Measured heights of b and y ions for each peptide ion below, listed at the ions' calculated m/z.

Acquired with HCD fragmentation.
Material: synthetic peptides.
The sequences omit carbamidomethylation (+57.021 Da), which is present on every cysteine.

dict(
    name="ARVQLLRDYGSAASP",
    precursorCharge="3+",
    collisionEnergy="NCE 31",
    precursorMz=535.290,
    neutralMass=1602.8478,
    peak_list=[(116.071, 100, "y1"), (203.103, 34, "y2"), (228.146, 2, "b2"), (274.140, 1, "y3"), (327.214, 1, "b3"), (341.224, 1, "b6^2+"), (419.275, 2, "b7^2+"), (455.272, 1, "b4"), (476.788, 14, "b8^2+"), (558.320, 1, "b9^2+"), (568.357, 1, "b5"), (586.830, 3, "b10^2+"), (630.346, 18, "b11^2+"), (665.865, 57, "b12^2+"), (681.441, 1, "b6"), (701.383, 85, "b13^2+"), (744.900, 92, "b14^2+")]
)

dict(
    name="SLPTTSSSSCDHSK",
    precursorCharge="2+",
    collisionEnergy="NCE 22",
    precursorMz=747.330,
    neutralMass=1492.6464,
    peak_list=[(147.113, 1, "y1"), (201.123, 2, "b2"), (234.145, 1, "y2"), (371.204, 1, "y3"), (399.224, 1, "b4"), (500.271, 1, "b5"), (548.222, 1, "y10^2+"), (587.304, 1, "b6"), (646.261, 1, "y5"), (647.272, 100, "y12^2+"), (674.336, 1, "b7"), (703.814, 1, "y13^2+"), (733.293, 1, "y6"), (761.368, 1, "b8"), (820.325, 1, "y7"), (907.357, 3, "y8"), (994.389, 3, "y9"), (1095.437, 2, "y10"), (1196.485, 1, "y11"), (1260.516, 1, "b12"), (1293.538, 3, "y12")]
)

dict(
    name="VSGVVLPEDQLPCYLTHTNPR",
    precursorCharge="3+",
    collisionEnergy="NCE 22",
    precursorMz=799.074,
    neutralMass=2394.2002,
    peak_list=[(187.108, 2, "b2"), (244.129, 3, "b3"), (343.198, 15, "b4"), (386.215, 1, "y3"), (442.266, 10, "b5"), (555.350, 15, "b6"), (624.321, 1, "y5"), (629.803, 2, "y10^2+"), (725.369, 1, "y6"), (750.375, 2, "y12^2+"), (807.888, 1, "y13^2+"), (872.410, 2, "y14^2+"), (920.936, 100, "y15^2+"), (977.478, 36, "y16^2+"), (1027.012, 38, "y17^2+"), (1105.057, 6, "y19^2+"), (1148.573, 3, "y20^2+"), (1258.600, 5, "y10")]
)